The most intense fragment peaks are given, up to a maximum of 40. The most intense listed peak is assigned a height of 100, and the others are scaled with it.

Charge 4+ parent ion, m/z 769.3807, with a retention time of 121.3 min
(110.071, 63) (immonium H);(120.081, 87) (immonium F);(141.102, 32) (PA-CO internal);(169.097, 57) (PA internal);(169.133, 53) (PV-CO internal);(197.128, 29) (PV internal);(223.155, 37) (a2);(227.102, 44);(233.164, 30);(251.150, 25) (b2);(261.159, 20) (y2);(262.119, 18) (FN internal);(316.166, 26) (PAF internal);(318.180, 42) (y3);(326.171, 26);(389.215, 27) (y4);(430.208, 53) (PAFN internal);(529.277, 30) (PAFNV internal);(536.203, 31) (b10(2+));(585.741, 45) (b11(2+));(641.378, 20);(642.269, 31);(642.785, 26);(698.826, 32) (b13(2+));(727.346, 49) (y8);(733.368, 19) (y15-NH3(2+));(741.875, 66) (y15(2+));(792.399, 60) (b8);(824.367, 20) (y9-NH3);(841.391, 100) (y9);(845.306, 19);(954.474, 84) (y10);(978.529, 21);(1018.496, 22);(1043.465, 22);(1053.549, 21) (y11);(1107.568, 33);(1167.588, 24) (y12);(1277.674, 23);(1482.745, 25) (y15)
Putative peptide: HIADLAGNPEVILPVPAFNVINGGSHAGNK + an iron(III) ion in place of three protons (+52.911 Da) (site open) [tentative]

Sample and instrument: Taxonomy: Mus musculus. The study asks how changes in global protein synthesis rates alter protein degradation and dilution rates in mammalian cells. It combines live-cell imaging and modelling with label-free proteomics of mouse fibroblasts (NIH/3T3) and mouse embryonic stem cells (CGR8) treated with cycloheximide or DMSO vehicle. The peptides result from digestion with trypsin. Instrument: Orbitrap Exploris 480; fragmentation: HCD.